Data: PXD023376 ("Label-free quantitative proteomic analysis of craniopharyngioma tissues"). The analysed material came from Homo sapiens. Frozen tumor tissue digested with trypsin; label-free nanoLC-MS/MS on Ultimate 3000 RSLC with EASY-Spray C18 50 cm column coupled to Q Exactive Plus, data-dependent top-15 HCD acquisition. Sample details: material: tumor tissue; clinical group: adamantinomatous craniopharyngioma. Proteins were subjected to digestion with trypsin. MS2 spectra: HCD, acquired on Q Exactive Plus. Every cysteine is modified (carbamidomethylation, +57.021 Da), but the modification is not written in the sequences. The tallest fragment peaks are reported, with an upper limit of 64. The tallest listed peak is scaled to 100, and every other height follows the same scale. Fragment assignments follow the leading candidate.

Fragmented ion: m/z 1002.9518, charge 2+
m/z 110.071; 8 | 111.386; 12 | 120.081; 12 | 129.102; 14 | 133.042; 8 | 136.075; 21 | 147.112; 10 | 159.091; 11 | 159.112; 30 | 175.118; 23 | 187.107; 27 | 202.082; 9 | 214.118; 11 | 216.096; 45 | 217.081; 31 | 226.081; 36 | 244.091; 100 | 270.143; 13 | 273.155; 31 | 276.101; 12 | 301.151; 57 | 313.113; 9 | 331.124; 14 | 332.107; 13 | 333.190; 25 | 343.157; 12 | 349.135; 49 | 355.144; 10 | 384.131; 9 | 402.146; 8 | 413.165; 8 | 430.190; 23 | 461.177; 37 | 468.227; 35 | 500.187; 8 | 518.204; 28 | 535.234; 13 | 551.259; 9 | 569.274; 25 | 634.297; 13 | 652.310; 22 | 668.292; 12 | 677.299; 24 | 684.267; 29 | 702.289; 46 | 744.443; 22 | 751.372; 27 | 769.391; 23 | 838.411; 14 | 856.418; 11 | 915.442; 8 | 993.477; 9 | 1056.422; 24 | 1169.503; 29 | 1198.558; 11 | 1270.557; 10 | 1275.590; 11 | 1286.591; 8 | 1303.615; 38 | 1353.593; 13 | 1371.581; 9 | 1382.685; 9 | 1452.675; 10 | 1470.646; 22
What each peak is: 349.135: y3, 535.234: y5, 634.297: y6, 1303.615: y12, 202.082: b3, 301.151: b4, 461.177: b5, 518.204: b6, 702.289: b8, 1056.422: b11, 1169.503: b12, 1270.557: b13, 1371.581: b14, 1470.646: b15, 217.081: y2-H2O, 331.124: y3-H2O, 332.107: y3-NH3, 430.190: y4-H2O, 1286.591: y12-NH3, 500.187: b6-H2O, 684.267: b8-H2O, 1353.593: b14-H2O, 1452.675: b15-H2O, 273.155: a4, 159.112: int. VS-CO, 187.107: int. VS, 214.118: int. VN, 216.096: int. NE-CO, 226.081: int. NE-H2O, 244.091: int. NE, 343.157: int. VNE, 355.144: int. PPC, 402.146: int. CGPS, 468.227: int. PPCI, 569.274: int. PPCIT, 652.310: int. PSPPCI, 133.042: imm C(cam)
Sequence: SGGVCGPSPPCITTVSVNES, 99%
Chemical formula: C81H133N23O32S2; Bonds covered: 11 of 19; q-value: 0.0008; Termini: one end was not made by the enzyme